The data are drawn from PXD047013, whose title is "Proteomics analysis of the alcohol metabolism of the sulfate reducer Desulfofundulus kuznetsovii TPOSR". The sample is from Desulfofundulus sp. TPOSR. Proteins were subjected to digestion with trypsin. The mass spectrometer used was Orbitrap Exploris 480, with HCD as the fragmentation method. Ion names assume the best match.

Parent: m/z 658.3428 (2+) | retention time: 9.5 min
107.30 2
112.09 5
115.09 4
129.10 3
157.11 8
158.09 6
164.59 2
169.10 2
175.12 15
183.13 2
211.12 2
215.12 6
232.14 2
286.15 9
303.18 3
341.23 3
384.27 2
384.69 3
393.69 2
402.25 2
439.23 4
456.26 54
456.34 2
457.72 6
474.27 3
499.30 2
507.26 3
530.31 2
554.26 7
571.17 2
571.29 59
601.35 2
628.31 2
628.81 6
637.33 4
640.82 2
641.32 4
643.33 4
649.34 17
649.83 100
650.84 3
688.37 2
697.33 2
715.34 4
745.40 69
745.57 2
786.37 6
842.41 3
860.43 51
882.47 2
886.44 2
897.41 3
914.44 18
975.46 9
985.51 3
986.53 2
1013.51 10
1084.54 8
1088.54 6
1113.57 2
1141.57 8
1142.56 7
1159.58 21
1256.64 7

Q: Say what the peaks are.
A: 175.12 is y1, 232.14 is y2, 303.18 is y3, 402.25 is y4, 530.31 is y5, 601.35 is y6, 688.37 is y7, 745.40 is y8, 860.43 is y9, 975.46 is y10, 1088.54 is y11, 1159.58 is y12, 341.23 is b3, 456.26 is b4, 571.29 is b5, 628.31 is b6, 715.34 is b7, 786.37 is b8, 393.69 is b8²⁺, 914.44 is b9, 457.72 is b9²⁺, 1013.51 is b10, 507.26 is b10²⁺, 1084.54 is b11, 1141.57 is b12, 157.11 is y1-H2O, 158.09 is y1-NH3, 215.12 is y2-NH3, 286.15 is y3-NH3, 842.41 is y9-H2O, 1142.56 is y12-NH3, 211.12 is b2-NH3, 439.23 is b4-NH3, 554.26 is b5-NH3, 697.33 is b7-H2O, 384.69 is b8-H2O²⁺, 897.41 is b9-NH3, 886.44 is a9, 985.51 is a10, 1113.57 is a12, 649.34 is parent-H2O²⁺, 649.83 is parent-NH3²⁺, 112.09 is R-NH3 immonium

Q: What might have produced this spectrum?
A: RAIDDGSAQVAGR
How sure: almost certain, 99%

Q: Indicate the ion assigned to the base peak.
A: The ion at m/z 649.83 is parent-NH3²⁺, corresponding to the whole peptide after loss of ammonia.

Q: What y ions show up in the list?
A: y1, y2, y3, y4, y5, y6, y7, y8, y9, y10, y11 and y12.